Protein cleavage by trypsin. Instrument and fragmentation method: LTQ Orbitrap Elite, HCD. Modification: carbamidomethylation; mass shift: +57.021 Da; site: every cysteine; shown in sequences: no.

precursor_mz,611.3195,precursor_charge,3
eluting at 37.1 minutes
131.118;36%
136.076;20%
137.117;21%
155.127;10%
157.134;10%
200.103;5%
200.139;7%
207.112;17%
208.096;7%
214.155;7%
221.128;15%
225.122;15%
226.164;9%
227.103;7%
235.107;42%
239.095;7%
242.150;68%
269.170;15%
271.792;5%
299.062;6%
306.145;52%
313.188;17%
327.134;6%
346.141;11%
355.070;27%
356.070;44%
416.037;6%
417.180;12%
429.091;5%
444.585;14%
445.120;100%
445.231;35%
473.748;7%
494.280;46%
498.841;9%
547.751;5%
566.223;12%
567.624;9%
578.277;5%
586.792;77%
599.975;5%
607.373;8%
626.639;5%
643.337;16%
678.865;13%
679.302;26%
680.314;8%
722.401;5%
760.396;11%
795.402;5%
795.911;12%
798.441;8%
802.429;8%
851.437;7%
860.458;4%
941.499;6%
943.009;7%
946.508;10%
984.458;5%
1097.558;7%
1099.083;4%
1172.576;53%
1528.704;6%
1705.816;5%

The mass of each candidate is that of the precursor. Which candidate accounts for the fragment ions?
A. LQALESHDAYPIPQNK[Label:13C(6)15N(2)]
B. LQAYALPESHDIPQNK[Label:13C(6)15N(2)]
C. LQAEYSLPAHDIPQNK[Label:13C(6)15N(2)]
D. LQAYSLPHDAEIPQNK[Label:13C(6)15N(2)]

B, LQAYALPESHDIPQNK[Label:13C(6)15N(2)]. b and y ions with a match: 8 for A, 14 for B, 9 for C and 9 for D.

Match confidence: confident, 99%
Fragment ions:
136.076 → imm(Y)
137.117 → y1-H2O
155.127 → y1
214.155 → a2
225.122 → b2-NH3
242.150 → b2
269.170 → y2
306.145 → internal AYA
313.188 → b3
473.748 → y8++
494.280 → y4
566.223 → internal PESHD
578.277 → y10-NH3++
586.792 → y10++
607.373 → y5
643.337 → y11++
678.865 → y12++
722.401 → y6
760.396 → y13++
795.911 → y14++
1172.576 → y10